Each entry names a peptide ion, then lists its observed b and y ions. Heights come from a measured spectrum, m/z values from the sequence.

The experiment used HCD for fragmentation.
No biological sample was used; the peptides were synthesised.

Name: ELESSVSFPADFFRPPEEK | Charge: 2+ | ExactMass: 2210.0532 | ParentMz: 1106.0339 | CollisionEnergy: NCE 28
1612.764[7%] [b14]
1566.759[24%] [y13]
1479.727[14%] [y12]
1332.658[100%] [y11]
1235.605[2%] [y10]
1164.568[5%] [y9]
1162.526[2%] [b11]
1049.542[27%] [y8]
1041.513[7%] [y18++]
1032.981[2%] [b18++]
984.971[12%] [y17++]
976.462[2%] [b9]
920.449[21%] [y16++]
902.473[12%] [y7]
879.409[6%] [b8]
876.933[9%] [y15++]
833.417[7%] [y14++]
783.883[9%] [y13++]
755.405[12%] [y6]
740.367[6%] [y12++]
732.341[10%] [b7]
666.833[7%] [y11++]
645.309[10%] [b6]
599.304[41%] [y5]
546.241[5%] [b5]
502.251[2%] [y4]
459.209[7%] [b4]
372.177[7%] [b3]
276.155[12%] [y2]
243.134[7%] [b2]
147.113[2%] [y1]

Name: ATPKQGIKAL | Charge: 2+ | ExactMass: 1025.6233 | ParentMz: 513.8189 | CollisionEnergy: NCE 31
854.546[51%] [y8]
757.493[11%] [y7]
696.404[6%] [b7]
629.398[17%] [y6]
501.340[8%] [y5]
478.300[9%] [y9++]
448.272[11%] [b9++]
427.777[100%] [y8++]
331.234[15%] [y3]
203.139[18%] [y2]
173.092[18%] [b2]
132.102[9%] [y1]

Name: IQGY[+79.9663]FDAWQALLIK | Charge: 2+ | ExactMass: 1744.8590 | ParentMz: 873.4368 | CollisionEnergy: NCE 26
1504.724[100%] [y12]
1486.677[5%] [b12]
1447.702[5%] [y11]
1260.509[4%] [b10]
1204.672[31%] [y10]
1057.604[20%] [y9]
942.577[21%] [y8]
871.540[21%] [y7]
816.895[26%] [y13++]
804.296[4%] [b6]
752.865[5%] [y12++]
685.461[23%] [y6]
557.402[14%] [y5]
542.201[23%] [b4]
486.365[12%] [y4]
373.281[19%] [y3]
299.171[6%] [b3]
260.197[15%] [y2]
242.150[65%] [b2]
147.113[11%] [y1]

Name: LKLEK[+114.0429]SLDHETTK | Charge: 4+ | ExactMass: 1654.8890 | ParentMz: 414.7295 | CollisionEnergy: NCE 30
930.453[50%] [y8]
843.421[18%] [y7]
730.337[72%] [y6]
707.862[37%] [y11++]
651.320[52%] [y10++]
615.310[58%] [y5]
586.799[34%] [y9++]
514.942[100%] [y12+++]
484.313[12%] [b4]
478.251[53%] [y4]
472.244[19%] [y11+++]
465.730[95%] [y8++]
422.214[31%] [y7++]
365.672[35%] [y6++]
355.270[17%] [b3]
349.208[42%] [y3]
308.158[44%] [y5++]
248.160[29%] [y2]
242.186[44%] [b2]
147.113[65%] [y1]

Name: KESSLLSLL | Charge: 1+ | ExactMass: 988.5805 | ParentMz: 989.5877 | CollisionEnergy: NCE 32
858.493[77%] [b8]
745.409[67%] [b7]
658.377[100%] [b6]
545.293[58%] [b5]
432.209[9%] [b4]
345.177[20%] [b3]
332.218[3%] [y3]
258.145[22%] [b2]
245.186[2%] [y2]

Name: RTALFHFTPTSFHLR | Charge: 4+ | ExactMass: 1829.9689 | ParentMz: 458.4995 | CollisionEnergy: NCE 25
857.463[25%] [y7]
659.362[38%] [y5]
630.330[25%] [b11++]
621.823[38%] [y10++]
589.346[100%] [b5]
586.814[12%] [b10++]
572.330[25%] [y4]
553.293[25%] [y9++]
487.764[88%] [b8++]
479.759[50%] [y8++]
442.277[38%] [b4]
437.240[25%] [b7++]
429.235[100%] [y7++]
425.262[75%] [y3]
414.884[50%] [y10+++]
363.706[75%] [b6++]
288.203[38%] [y2]
286.669[25%] [y4++]
213.135[38%] [y3++]

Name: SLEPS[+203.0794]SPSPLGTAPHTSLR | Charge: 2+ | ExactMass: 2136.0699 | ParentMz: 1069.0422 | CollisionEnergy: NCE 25
1420.754[8%] [y14]
1333.722[81%] [y13]
1149.637[43%] [y11]
968.984[18%] [y17++]
939.501[25%] [y9]
904.463[100%] [y16++]
882.479[6%] [y8]
781.432[16%] [y7]
710.881[19%] [y14++]
710.394[70%] [y6]
667.365[18%] [y13++]
476.283[7%] [y4]
375.235[9%] [y3]
330.166[18%] [b3]
201.123[8%] [b2]
175.119[6%] [y1]

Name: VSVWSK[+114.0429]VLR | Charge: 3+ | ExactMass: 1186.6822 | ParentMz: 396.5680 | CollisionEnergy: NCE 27
902.521[72%] [y6]
801.425[2%] [b6]
716.441[100%] [y5]
629.409[26%] [y4]
559.287[2%] [b5]
544.814[10%] [y8++]
507.293[1%] [b8++]
501.298[10%] [y7++]
472.255[5%] [b4]
451.764[79%] [y6++]
387.271[53%] [y3]
358.724[18%] [y5++]
315.208[5%] [y4++]
288.203[37%] [y2]
187.108[50%] [b2]
175.119[28%] [y1]

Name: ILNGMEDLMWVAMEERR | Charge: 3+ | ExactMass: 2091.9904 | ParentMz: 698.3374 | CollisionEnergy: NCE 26
990.460[17%] [y16++]
933.918[100%] [y15++]
876.897[27%] [y14++]
848.386[7%] [y13++]
782.866[16%] [y12++]
718.345[4%] [y11++]
660.831[5%] [y10++]
604.289[1%] [y9++]
341.218[3%] [b3]
227.175[18%] [b2]

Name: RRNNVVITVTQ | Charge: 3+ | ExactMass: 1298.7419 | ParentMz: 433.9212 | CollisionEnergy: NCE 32
852.516[5%] [b7]
640.364[5%] [b5]
577.344[6%] [b10++]
526.820[29%] [b9++]
477.286[100%] [b8++]
427.252[17%] [b3]
426.762[38%] [b7++]
370.220[34%] [b6++]
320.686[14%] [b5++]
271.151[4%] [b4++]
248.124[31%] [y2]
147.076[81%] [y1]

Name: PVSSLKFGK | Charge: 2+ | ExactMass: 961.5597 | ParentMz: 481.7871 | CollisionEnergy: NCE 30
865.514[25%] [y8]
766.446[100%] [y7]
759.440[2%] [b7]
679.414[10%] [y6]
592.382[4%] [y5]
479.298[8%] [y4]
383.727[3%] [y7++]
380.224[4%] [b7++]
371.193[3%] [b4]
351.203[13%] [y3]
284.160[7%] [b3]
204.134[9%] [y2]
197.128[34%] [b2]
147.113[9%] [y1]

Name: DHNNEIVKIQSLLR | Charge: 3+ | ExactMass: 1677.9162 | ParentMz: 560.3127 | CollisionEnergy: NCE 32
1063.553[2%] [b9]
950.469[9%] [b8]
857.557[2%] [y7]
729.462[65%] [y6]
656.901[4%] [y11++]
616.378[100%] [y5]
596.309[2%] [b10++]
488.319[58%] [y4]
475.738[7%] [b8++]
429.282[3%] [y7++]
401.287[10%] [y3]
367.136[7%] [b3]
365.235[2%] [y6++]
288.203[9%] [y2]
253.093[29%] [b2]
175.119[16%] [y1]